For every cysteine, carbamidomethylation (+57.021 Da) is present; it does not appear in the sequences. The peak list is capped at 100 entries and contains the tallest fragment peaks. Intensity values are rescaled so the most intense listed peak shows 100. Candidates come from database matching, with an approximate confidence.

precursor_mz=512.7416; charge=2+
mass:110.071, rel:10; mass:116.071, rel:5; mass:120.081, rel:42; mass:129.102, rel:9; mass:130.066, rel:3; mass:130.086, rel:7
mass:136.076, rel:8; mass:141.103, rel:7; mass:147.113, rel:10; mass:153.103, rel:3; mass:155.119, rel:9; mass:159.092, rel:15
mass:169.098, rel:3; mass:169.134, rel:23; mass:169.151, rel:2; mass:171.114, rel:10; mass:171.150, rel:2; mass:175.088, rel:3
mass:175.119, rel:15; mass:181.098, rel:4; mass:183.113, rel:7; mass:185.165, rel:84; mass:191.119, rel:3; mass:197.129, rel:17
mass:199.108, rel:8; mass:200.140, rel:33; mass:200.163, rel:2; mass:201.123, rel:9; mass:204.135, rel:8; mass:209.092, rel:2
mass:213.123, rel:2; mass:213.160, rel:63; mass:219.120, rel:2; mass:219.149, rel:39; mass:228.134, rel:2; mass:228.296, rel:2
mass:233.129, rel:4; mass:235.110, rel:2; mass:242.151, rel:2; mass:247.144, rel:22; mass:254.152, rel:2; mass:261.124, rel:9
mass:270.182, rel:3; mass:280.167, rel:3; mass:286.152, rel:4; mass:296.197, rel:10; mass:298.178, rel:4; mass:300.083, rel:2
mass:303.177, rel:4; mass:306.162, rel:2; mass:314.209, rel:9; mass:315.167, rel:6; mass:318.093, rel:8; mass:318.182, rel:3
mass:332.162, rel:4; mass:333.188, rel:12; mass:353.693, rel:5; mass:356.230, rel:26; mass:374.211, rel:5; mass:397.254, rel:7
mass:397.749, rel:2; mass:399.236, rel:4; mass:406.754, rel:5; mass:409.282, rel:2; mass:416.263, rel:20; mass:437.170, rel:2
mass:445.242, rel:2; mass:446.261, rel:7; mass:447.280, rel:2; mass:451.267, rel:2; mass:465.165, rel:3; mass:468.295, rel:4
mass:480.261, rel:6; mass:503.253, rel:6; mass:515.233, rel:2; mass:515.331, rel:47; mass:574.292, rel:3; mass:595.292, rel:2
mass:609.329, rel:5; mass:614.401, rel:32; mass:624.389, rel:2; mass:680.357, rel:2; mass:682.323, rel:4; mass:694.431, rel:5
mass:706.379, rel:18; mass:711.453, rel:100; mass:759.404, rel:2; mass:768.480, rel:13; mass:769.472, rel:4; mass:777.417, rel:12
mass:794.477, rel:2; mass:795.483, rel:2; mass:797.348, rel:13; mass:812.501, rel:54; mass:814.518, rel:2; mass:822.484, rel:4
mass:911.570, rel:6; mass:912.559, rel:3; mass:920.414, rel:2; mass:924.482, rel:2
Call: NIDSDFWK, 90%
Formula: C47H65N11O15 | Calculated mass: 1023.4662 Da | Bond coverage: 6 of 7 | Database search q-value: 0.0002 | Taxon: Bombyx mori
Interpreted peaks:
120.081 immonium F
129.102 y1-H2O+
130.086 y1-NH3+
147.113 y1+
159.092 immonium W
200.140 a2+
228.134 b2+
315.167 a3+
333.188 y2+
480.261 y3+
595.292 y4+
682.323 y5+
797.348 y6+
Looks chimeric with: LVTPVVLQR [z=2] - y1+ 175.119, b2+ 213.160, y2+ 303.177, b3+ 314.209, y3+ 416.263, y4+ 515.331, y5+ 614.401, y6+ 711.453, y7+ 812.501, y8+ 911.570

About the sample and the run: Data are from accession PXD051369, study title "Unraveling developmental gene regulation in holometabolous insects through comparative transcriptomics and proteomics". Biological source: Bombyx mori. Conditions of this sample: material: whole animal; time: egg, freshly laid (white); stage: egg. Digested with trypsin. The peptide ions were fragmented by HCD; the mass spectrometer was Orbitrap Exploris 480.